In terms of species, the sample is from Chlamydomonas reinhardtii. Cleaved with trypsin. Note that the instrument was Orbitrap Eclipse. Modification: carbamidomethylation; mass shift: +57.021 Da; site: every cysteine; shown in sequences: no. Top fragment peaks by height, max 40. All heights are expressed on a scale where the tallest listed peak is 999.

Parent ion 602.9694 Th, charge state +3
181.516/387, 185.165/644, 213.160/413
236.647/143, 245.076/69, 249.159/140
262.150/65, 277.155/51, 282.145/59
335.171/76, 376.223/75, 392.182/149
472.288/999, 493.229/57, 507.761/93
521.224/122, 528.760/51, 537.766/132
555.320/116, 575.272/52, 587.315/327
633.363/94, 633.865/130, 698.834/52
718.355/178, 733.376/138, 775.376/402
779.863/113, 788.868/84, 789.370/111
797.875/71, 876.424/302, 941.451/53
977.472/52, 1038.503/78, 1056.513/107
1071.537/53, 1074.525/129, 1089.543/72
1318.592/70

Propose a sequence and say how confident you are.
IVYLDEPTTGMDPISR
P(correct): 0.99

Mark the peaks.
y2 at 262.150, y4 at 472.288, y4(2+) at 236.647, y5 at 587.315, y6 at 718.355, y7 at 775.376, y8 at 876.424, y9 at 977.472, y10 at 1074.525, y10(2+) at 537.766, y12 at 1318.592, y14(2+) at 797.875, b2 at 213.160, b3 at 376.223, b6 at 733.376, b10 at 1089.543, y10-H2O at 1056.513, y10-H2O(2+) at 528.760, y14-H2O(2+) at 788.868, b10-H2O at 1071.537, a2 at 185.165, internal DE at 245.076, internal YL-CO at 249.159, internal YL at 277.155, internal YLD at 392.182, internal YLDE at 521.224, y14-H2O(2+) iso1 at 789.370

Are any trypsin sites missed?
No site was missed.